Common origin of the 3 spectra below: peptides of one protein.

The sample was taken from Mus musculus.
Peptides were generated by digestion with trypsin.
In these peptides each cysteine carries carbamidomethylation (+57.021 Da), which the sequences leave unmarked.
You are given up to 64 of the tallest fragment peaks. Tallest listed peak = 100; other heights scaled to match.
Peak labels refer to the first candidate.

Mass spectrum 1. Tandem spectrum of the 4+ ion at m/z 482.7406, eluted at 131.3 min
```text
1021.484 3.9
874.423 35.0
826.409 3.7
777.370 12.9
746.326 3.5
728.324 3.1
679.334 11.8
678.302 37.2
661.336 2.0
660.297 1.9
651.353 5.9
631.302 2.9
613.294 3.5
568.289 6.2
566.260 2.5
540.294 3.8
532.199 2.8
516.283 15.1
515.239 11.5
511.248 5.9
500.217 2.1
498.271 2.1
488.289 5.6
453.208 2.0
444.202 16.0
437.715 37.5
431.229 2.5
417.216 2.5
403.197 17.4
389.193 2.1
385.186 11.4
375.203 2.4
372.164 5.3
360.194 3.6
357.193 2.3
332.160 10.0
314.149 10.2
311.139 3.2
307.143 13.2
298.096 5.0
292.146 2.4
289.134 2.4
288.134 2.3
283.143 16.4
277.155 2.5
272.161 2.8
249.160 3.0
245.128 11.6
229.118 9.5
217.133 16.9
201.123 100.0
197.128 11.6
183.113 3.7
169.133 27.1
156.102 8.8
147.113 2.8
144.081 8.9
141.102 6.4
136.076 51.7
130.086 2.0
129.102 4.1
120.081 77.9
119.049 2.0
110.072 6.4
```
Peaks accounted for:
y1 147.113
y2 307.143
y3 444.202
y4 515.239
y5 678.302
y6 777.370
y7 874.423
y7²⁺ 437.715
y7³⁺ 292.146
y8 1021.484
y8²⁺ 511.248
b2 229.118
b6 631.302
y1-H2O 129.102
y1-NH3 130.086
y2-H2O 289.134
b6-H2O 613.294
a2 201.123
PV-CO internal 169.133
PV internal 197.128
PF-CO internal 217.133
PF internal 245.128
IY-CO internal 249.160
SAI internal 272.161
IY internal 277.155
YF-CO internal 283.143
HC internal 298.096
YF internal 311.139
PFS-H2O internal 314.149
PFS internal 332.160
PVY internal 360.194
YAH internal 372.164
PFSA internal 403.197
PVYA internal 431.229
PFSAI internal 516.283
YAHC internal 532.199
PVYAH internal 568.289
imm(H) 110.072
imm(F) 120.081
imm(Y) 136.076
Interpretation: DIPFSAIYFPVYAHCK
Reliability: 99%

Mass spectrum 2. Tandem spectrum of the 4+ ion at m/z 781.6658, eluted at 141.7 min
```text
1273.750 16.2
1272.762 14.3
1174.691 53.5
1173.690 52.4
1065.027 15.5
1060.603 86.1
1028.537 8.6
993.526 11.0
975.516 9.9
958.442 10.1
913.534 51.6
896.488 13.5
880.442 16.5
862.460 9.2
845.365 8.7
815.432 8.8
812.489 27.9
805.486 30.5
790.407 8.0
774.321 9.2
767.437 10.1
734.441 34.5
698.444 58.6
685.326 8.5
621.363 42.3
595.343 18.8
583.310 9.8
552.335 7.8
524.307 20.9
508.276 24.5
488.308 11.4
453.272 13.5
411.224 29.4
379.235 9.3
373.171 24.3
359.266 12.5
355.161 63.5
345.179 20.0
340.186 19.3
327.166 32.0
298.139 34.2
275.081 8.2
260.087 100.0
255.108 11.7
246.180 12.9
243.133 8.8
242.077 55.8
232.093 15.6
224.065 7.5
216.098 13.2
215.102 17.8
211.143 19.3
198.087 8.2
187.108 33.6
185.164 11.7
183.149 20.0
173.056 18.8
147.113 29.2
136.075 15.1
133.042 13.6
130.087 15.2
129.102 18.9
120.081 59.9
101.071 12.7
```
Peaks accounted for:
y1 147.113
y2 246.180
y3 359.266
y4 488.308
y6 698.444
y7 812.489
y8 913.534
y9 1060.603
y10 1173.690
y11 1272.762
b2 173.056
b3 260.087
b4 373.171
b6 583.310
b9 880.442
b10 993.526
y1-H2O 129.102
y1-NH3 130.087
b3-H2O 242.077
b4-H2O 355.161
b10-H2O 975.516
a3 232.093
a4 345.179
IP-CO internal 183.149
SQ-H2O internal 198.087
IP internal 211.143
SQ internal 216.098
EI internal 243.133
GGC internal 275.081
PAE internal 298.139
PLE internal 340.186
PLPA internal 379.235
LPAE internal 411.224
PLEI internal 453.272
PLPAE internal 508.276
PAEIL internal 524.307
PAEILA internal 595.343
PLPAEI internal 621.363
imm(Q) 101.071
imm(F) 120.081
imm(C(cam)) 133.042
y10+i 1174.691
Interpretation: DGSIPLPAEILAGGCAGGSQVIFTNPLEIVK
Reliability: 99%

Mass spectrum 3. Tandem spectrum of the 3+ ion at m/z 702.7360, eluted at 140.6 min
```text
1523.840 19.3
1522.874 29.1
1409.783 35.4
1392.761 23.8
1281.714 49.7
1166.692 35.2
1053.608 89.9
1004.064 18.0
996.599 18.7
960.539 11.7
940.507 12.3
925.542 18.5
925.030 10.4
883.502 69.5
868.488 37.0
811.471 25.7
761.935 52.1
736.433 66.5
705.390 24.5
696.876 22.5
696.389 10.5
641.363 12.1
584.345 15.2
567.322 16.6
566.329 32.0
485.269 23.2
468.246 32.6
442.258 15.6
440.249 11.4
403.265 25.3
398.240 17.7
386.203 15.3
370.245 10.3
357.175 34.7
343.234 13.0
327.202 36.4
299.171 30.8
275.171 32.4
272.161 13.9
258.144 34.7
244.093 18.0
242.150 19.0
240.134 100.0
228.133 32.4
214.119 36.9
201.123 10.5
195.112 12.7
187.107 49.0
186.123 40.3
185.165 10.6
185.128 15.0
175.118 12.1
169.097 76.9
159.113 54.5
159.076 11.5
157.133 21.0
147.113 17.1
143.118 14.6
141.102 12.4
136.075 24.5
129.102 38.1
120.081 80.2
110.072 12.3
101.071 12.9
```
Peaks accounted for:
y1 147.113
y3 275.171
y4 403.265
y5 566.329
y7 736.433
y8 883.502
y8²⁺ 442.258
y11 1166.692
y12 1281.714
y12²⁺ 641.363
y13 1409.783
y13²⁺ 705.390
y14 1522.874
y14²⁺ 761.935
y15²⁺ 811.471
y16²⁺ 868.488
y17²⁺ 925.030
y18²⁺ 960.539
y19²⁺ 1004.064
b2 187.107
b3 258.144
b5 485.269
b6 584.345
b9 940.507
y1-H2O 129.102
y2-NH3 201.123
y13-NH3 1392.761
y13-H2O²⁺ 696.389
y13-NH3²⁺ 696.876
b2-H2O 169.097
b3-H2O 240.134
b5-NH3 468.246
b15-NH3 1523.840
a2 159.113
AL-CO internal 157.133
SA internal 159.076
AL internal 185.128
KG internal 186.123
NV internal 214.119
LN internal 228.133
LQ internal 242.150
QD internal 244.093
SAL internal 272.161
ALN internal 299.171
LNV internal 327.202
LQD internal 357.175
SALN internal 386.203
ALNV internal 398.240
imm(Q) 101.071
imm(F) 120.081
imm(Y) 136.075
Interpretation: VSALNVLQDLGLFGLYKGAK
Reliability: 99%

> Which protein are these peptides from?
Electrogenic aspartate/glutamate antiporter SLC25A12, mitochondrial (Slc25a12, Q8BH59).

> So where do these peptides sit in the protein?
DGSIPLPAEILAGGCAGGSQVIFTNPLEIVK (421-451), VSALNVLQDLGLFGLYKGAK (466-485), DIPFSAIYFPVYAHCK (491-506).

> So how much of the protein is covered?
67 of 677 residues (10%).